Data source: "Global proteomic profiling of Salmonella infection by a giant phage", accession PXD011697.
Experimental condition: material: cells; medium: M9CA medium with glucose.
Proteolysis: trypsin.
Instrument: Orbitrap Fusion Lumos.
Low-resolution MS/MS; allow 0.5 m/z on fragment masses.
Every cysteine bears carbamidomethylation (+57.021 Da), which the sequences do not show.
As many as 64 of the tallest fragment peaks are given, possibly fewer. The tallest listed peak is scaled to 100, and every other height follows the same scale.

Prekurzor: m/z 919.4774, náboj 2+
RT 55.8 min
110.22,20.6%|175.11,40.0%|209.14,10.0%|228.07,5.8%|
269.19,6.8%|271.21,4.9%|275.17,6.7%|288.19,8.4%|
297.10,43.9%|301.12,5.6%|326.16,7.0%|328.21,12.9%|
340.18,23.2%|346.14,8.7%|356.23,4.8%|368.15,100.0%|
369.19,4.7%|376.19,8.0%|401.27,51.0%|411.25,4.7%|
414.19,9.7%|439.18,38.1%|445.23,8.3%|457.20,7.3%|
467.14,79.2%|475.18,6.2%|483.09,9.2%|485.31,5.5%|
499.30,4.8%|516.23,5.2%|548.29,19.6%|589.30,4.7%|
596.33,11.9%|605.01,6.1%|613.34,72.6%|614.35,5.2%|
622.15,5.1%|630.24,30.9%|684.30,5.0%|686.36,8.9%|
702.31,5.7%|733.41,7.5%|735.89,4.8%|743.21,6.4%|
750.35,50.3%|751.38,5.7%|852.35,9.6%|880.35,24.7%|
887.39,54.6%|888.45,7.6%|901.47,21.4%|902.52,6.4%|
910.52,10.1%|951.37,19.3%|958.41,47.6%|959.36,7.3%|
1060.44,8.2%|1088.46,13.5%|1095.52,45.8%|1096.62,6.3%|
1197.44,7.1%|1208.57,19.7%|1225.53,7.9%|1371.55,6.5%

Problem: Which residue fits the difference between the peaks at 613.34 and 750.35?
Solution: The residue mass of histidine (H) is 137.06, which matches the gap of 137.01.

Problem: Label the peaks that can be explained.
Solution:
175.11: y1
269.19: a4
271.21: y2-NH3
288.19: y2
297.10: b4
340.18: a5
368.15: b5
369.19: b5 13C
401.27: y3
439.18: a6
467.14: b6
499.30: y4-NH3
516.23: y4
548.29: y9 2+
605.01: y10 2+
613.34: y5
614.35: y5 13C
630.24: b7
686.36: y11 2+
733.41: y6-NH3
735.89: y12 2+
743.21: b8
750.35: y6
751.38: y6 13C
852.35: a9
880.35: b9
887.39: y7
888.45: y7 13C
910.52: precursor-H2O 2+
951.37: b10
958.41: y8
959.36: y8 13C
1060.44: a11
1088.46: b11
1095.52: y9
1096.62: y9 13C
1197.44: a12
1208.57: y10
1225.53: b12
1371.55: y11

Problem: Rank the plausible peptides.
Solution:
- [Gln->pyro-Glu]-QGAGAVYLHAHHPDILR	very strong, 99%